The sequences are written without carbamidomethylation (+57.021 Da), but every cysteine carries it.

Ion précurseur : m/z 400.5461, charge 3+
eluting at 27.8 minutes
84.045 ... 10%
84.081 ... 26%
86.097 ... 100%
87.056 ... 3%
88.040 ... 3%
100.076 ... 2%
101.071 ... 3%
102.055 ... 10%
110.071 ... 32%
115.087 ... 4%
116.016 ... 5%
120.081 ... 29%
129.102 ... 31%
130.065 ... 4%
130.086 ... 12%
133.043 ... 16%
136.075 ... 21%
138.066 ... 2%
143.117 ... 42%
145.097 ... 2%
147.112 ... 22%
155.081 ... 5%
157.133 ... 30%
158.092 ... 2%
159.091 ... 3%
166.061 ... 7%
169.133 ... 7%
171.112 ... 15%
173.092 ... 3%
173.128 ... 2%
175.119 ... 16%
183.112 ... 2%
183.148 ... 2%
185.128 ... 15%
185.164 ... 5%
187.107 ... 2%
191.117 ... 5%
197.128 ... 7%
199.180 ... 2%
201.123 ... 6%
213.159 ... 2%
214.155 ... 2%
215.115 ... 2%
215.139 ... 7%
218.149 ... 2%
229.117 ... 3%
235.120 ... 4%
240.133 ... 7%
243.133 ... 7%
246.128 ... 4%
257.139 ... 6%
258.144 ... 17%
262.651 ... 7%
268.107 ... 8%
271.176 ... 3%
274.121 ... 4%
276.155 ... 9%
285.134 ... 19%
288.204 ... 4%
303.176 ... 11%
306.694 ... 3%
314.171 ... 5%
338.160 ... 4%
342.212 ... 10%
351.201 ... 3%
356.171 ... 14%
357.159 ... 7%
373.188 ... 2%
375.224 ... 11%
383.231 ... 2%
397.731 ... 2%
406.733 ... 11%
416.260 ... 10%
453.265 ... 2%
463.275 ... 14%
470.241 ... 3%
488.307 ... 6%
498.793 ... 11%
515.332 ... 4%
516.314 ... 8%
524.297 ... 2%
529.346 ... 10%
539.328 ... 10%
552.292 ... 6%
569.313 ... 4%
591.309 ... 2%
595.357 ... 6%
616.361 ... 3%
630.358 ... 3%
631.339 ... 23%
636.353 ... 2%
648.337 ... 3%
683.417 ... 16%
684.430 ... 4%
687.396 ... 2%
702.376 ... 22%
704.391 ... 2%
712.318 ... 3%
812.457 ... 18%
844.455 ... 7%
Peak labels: y1 = 147.112, y2 = 276.155, y3 = 375.224, y4 = 488.307, y5 = 648.337, y7 = 844.455, b3 = 356.171, b5 = 552.292, b6 = 712.318, y1-H2O = 129.102, y1-NH3 = 130.086, y2-H2O = 258.144, b3-H2O = 338.160, a2 = 191.117, a5 = 524.297, int(PVC) = 357.159, int(VCI) = 373.188, int(PVCI) = 470.241, int(PVCIV) = 569.313, imm E-H2O = 84.045, imm K-NH3 = 84.081, imm L/I = 86.097, imm E = 102.055, imm H = 110.071, imm F = 120.081, imm C(cam) = 133.043
Sequence: AFHPVCIVEK
Probability: 0.99
Modifications: only the fixed ones
Calculated monoisotopic mass: 1198.6169 Da
Explained intensity: 43%
Backbone bonds with an ion: 6 of 9
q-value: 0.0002
Protein match: Uncharacterized protein (PTTT1_LOCUS13834, A0A8J9S5W4)
Position in protein: 45-54
Taxon: Phaeodactylum tricornutum
Measured neutral mass: 1198.616 Da

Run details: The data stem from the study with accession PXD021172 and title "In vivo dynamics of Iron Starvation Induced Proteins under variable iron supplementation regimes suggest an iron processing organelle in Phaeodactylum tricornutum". Sample: Phaeodactylum tricornutum. Conditions of this sample: material: cells. Enzymatic digestion was performed using trypsin. MS used: Q Exactive Plus.